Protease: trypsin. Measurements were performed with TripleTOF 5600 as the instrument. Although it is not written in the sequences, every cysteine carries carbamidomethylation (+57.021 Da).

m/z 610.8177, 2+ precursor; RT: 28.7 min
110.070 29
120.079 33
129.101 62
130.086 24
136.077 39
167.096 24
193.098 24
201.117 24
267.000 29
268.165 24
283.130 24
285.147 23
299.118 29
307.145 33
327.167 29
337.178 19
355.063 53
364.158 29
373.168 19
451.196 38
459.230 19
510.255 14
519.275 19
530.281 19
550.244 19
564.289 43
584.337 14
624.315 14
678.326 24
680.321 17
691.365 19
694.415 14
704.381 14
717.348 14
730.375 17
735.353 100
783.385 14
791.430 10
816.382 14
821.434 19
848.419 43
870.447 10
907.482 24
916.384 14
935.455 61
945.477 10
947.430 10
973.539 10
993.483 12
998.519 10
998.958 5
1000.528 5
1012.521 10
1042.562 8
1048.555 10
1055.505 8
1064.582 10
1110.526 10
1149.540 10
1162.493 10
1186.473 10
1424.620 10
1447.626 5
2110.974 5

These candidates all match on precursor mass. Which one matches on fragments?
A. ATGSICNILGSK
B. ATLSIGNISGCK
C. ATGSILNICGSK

B fits best.

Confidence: 99%
Ions assigned: y1-H2O at 129.101; y1-NH3 at 130.086; b3-H2O at 268.165; y2 at 307.145; y3 at 364.158; y4 at 451.196; y9-H2O++ at 459.230; y5 at 564.289; y6 at 678.326; y7-H2O at 717.348; y7 at 735.353; y8 at 848.419; y9 at 935.455; y10 at 1048.555